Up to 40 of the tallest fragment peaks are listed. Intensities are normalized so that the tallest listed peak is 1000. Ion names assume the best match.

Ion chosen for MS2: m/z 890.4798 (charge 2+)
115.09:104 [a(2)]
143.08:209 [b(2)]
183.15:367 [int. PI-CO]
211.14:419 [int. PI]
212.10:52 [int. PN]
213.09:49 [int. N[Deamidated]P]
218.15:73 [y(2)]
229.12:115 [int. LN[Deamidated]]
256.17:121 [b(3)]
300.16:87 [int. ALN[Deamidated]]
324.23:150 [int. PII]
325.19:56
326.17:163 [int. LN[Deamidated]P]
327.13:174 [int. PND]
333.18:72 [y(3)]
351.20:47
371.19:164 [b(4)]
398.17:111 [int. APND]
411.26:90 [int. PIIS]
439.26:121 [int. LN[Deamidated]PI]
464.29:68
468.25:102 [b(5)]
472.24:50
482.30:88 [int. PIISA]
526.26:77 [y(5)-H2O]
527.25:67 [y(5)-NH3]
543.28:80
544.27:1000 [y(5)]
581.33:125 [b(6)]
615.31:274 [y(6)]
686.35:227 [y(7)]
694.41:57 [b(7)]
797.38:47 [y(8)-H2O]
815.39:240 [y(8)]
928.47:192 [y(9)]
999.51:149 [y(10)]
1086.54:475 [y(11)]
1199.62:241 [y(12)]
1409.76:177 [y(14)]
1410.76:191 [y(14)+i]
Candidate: AALN[Deamidated]PIISAIEAAPNDAK
Assignment confidence: almost certain
Modifications: deamidation on N4
Formula: C78H130N20O27
Calculated mass: 1778.9414 Da
Precursor error: +2.0 ppm
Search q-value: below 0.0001
Neutral mass: 1778.945 Da
Order not shown by the fragments: P14-N15, A17-K18

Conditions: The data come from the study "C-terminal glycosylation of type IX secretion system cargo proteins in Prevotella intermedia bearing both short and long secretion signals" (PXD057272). Derived from Prevotella intermedia ATCC 25611 = DSM 20706. Conditions of this sample: strain: ATCC 25611; medium: brain-heart infusion and tryptic soy broth with hemin, vitamin K and cysteine; time: 24 h growth. Proteins were cut into peptides with trypsin. The measurements were made on Orbitrap Fusion Lumos.